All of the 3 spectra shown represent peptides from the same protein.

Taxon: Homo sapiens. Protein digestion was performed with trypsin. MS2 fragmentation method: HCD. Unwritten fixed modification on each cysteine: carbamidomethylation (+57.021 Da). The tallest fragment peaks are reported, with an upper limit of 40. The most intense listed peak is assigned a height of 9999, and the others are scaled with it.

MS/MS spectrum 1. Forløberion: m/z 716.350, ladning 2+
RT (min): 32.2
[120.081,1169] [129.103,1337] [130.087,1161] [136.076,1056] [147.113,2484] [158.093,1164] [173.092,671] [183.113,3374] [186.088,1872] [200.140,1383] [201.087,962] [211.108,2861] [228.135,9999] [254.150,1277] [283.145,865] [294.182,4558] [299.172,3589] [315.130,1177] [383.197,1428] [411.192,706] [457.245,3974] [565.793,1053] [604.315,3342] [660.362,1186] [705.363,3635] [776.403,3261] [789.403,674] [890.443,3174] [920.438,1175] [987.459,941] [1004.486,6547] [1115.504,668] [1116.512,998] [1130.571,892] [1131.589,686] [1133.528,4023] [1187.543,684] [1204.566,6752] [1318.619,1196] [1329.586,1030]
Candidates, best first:
#1 LNAENNATFYFK (confidence 99%)
Annotated peaks: 228.135 [b2] | 1204.566 [y10] | 1004.486 [y8] | 294.182 [y2] | 1133.528 [y9] | 457.245 [y3] | 705.363 [y5] | 299.172 [b3] | 604.315 [y4] | 776.403 [y6] | 890.443 [y7] | 211.108 [b2-NH3] | 147.113 [y1] | 186.088 [int. NA] | 200.140 [a2] | 129.103 [y1-H2O] | 1318.619 [y11] | 315.130 [int. NAE] | 120.081 [immonium F] | 158.093 [int. NA-CO] | 130.087 [y1-NH3] | 136.076 [immonium Y] | 1116.512 [y9-NH3] | 201.087 [int. AE] | 987.459 [y8-NH3] | 411.192 [b4-NH3] | 1187.543 [y10-NH3] | 173.092 [int. AT]

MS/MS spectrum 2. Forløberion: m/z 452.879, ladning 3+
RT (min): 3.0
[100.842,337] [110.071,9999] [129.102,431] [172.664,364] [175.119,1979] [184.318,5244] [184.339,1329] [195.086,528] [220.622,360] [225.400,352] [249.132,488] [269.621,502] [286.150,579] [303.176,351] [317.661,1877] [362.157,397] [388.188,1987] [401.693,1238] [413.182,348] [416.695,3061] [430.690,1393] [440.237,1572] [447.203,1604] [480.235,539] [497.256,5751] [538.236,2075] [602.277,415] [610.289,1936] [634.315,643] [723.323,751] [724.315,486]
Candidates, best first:
#1 HERDQGHGHQR (confidence 99%)
Annotated peaks: 110.071 [immonium H] | 497.256 [y4] | 538.236 [b4] | 175.119 [y1] | 610.289 [y10²⁺] | 317.661 [y5²⁺] | 447.203 [parent-NH3³⁺] | 440.237 [y3] | 430.690 [b7²⁺] | 401.693 [y7-NH3²⁺] | 723.323 [b6] | 634.315 [y5] | 286.150 [y2-NH3] | 480.235 [y4-NH3] | 195.086 [int. GH] | 269.621 [b4²⁺] | 249.132 [y4²⁺] | 362.157 [b6²⁺] | 220.622 [y3²⁺] | 303.176 [y2]

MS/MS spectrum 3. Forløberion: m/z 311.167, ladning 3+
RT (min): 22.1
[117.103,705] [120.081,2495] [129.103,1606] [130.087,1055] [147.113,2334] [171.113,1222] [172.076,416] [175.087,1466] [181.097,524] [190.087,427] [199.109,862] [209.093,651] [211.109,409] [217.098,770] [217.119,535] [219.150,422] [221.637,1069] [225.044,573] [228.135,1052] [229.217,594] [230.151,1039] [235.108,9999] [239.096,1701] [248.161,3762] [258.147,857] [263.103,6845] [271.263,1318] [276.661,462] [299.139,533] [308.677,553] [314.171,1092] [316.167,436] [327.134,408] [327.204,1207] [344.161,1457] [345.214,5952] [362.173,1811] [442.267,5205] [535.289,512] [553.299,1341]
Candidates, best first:
#1 DFVQPPTK (confidence 99%)
Annotated peaks: 235.108 [a2] | 263.103 [b2] | 345.214 [y3] | 442.267 [y4] | 248.161 [y2] | 120.081 [immonium F] | 147.113 [y1] | 362.173 [b3] | 129.103 [y1-H2O] | 344.161 [b3-H2O] | 553.299 [y5-NH3] | 171.113 [int. PT-CO] | 327.204 [y3-H2O] | 221.637 [y4²⁺] | 130.087 [y1-NH3] | 228.135 [int. VQ] | 230.151 [y2-H2O] | 199.109 [int. PT] | 181.097 [int. PT-H2O] | 276.661 [y5-H2O²⁺]

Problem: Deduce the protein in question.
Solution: Kininogen-1 (KNG1, P01042).

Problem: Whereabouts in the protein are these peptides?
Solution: DFVQPPTK (255-262), LNAENNATFYFK (289-300), HERDQGHGHQR (447-457).

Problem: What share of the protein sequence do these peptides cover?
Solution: 31 of 644 residues covered (5%).